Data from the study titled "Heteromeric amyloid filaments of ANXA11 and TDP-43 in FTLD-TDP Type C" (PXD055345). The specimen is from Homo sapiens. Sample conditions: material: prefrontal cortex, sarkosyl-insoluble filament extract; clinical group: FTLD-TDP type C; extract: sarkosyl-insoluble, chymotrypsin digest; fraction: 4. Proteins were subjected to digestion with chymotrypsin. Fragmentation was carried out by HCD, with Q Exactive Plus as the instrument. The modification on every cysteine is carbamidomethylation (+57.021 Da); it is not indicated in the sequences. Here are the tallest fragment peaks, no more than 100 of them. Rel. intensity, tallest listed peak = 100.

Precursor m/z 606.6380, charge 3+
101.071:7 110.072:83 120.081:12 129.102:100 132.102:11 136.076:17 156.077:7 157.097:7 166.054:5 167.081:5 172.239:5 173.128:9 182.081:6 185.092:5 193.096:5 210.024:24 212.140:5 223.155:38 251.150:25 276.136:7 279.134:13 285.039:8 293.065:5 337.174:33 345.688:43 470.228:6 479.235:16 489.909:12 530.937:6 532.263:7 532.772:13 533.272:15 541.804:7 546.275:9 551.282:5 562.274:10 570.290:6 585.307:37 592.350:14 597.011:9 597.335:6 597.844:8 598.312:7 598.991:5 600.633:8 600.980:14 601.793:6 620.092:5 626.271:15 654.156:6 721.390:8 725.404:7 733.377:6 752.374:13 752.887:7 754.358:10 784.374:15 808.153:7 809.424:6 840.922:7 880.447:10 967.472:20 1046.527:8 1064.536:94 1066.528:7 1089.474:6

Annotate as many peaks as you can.
132.102 y1 | 733.377 y6 | 880.447 y7 | 967.472 y8 | 1064.536 y9 | 532.772 y9(2+) | 784.374 y13(2+) | 840.922 y14(2+) | 251.150 b2 | 479.235 b4 | 626.271 b5 | 754.358 b6 | 1046.527 y9-H2O | 752.374 y13-CH4SO(2+) | 562.274 b5-CH4SO | 223.155 a2 | 585.307 p-CH4SO(3+) | 600.633 p-H2O(3+) | 157.097 PS-CO internal | 167.081 PS-H2O internal | 185.092 PS internal | 276.136 M[Oxidation]K internal | 110.072 immonium H | 120.081 immonium F | 533.272 y9(2+) isotope

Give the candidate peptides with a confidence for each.
1. HINNM[Oxidation]KPSFTRENTL - 99%